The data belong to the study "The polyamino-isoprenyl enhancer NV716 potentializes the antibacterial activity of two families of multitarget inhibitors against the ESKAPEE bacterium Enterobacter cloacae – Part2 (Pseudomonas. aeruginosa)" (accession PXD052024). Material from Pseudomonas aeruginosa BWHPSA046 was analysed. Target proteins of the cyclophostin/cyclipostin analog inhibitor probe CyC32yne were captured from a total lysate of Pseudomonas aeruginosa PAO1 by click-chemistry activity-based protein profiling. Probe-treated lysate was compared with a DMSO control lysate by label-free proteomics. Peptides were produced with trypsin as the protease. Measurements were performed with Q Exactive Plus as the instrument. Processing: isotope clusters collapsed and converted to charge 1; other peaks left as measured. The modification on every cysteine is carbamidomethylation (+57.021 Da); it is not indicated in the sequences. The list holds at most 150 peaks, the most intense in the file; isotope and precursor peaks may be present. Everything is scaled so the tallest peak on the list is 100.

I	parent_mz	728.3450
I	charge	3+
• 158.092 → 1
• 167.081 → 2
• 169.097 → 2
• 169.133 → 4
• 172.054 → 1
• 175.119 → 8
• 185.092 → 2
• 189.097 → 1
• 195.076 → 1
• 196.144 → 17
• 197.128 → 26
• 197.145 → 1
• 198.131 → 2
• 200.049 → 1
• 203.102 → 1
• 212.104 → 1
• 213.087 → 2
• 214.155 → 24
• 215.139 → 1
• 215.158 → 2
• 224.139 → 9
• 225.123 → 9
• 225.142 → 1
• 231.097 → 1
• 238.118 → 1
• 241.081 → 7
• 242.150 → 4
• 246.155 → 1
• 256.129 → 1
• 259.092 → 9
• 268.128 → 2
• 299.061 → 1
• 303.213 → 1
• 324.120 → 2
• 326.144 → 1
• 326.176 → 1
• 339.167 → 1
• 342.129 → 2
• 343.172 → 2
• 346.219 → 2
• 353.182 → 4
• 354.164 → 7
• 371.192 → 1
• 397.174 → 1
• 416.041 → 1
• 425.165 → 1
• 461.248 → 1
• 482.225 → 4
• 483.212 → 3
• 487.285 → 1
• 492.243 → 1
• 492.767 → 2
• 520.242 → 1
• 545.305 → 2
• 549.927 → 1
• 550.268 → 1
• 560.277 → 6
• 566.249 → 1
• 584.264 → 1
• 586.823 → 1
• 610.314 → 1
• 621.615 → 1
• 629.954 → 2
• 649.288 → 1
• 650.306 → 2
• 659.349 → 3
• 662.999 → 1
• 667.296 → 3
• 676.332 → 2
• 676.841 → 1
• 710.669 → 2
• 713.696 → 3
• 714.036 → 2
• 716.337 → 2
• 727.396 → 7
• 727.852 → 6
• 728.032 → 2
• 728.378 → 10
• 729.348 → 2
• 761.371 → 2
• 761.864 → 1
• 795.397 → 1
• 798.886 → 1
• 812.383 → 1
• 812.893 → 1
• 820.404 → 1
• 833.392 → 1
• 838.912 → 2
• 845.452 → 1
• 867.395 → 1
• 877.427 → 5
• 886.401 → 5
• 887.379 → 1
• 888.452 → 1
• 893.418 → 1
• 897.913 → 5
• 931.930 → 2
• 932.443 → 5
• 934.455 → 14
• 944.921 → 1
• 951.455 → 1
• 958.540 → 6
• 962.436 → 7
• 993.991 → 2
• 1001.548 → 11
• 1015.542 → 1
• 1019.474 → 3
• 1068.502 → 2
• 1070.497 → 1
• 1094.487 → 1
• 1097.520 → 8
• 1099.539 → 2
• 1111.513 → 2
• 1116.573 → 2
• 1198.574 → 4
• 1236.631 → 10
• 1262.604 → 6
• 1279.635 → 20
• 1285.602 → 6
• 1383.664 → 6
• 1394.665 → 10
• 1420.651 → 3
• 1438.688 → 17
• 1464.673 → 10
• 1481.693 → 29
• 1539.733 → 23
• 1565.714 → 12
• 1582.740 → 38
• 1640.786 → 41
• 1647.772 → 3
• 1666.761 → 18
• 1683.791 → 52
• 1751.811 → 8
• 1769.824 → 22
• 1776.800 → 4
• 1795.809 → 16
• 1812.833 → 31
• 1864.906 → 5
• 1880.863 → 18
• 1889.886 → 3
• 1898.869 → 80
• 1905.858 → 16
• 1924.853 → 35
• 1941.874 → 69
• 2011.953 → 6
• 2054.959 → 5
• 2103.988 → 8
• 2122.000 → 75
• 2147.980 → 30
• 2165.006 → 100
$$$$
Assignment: QIEETTSDYDREK[+43.0058]LQER
Match confidence: 75%
Other possibilities: none
Neutral mass: 2182.013 Da
Fragment annotation:
mz,ion
175.119,y1
545.305,y4
845.452,y6
1001.548,y7
1116.573,y8
1279.635,y9
1394.665,y10
1481.693,y11
1582.740,y12
1683.791,y13
1812.833,y14
1941.874,y15
2054.959,y16
242.150,b2
371.192,b3
1751.811,b14
158.092,y1-NH3
492.767,y7-NH3(2+)
1099.539,y8-NH3
1262.604,y9-NH3
1464.673,y11-NH3
1565.714,y12-NH3
1666.761,y13-NH3
833.392,y13-H2O(2+)
1795.809,y14-NH3
897.913,y14-H2O(2+)
1924.853,y15-NH3
962.436,y15-H2O(2+)
1019.474,y16-NH3(2+)
224.139,b2-H2O
225.123,b2-NH3
353.182,b3-H2O
354.164,b3-NH3
482.225,b4-H2O
483.212,b4-NH3
867.395,b14-H2O(2+)
931.930,b15-NH3(2+)
214.155,a2
185.092,int. TT-H2O
203.102,int. TT
213.087,int. ET-H2O
231.097,int. ET
241.081,int. EE-H2O
259.092,int. EE
215.158,a2 iso1
225.142,b2-H2O iso1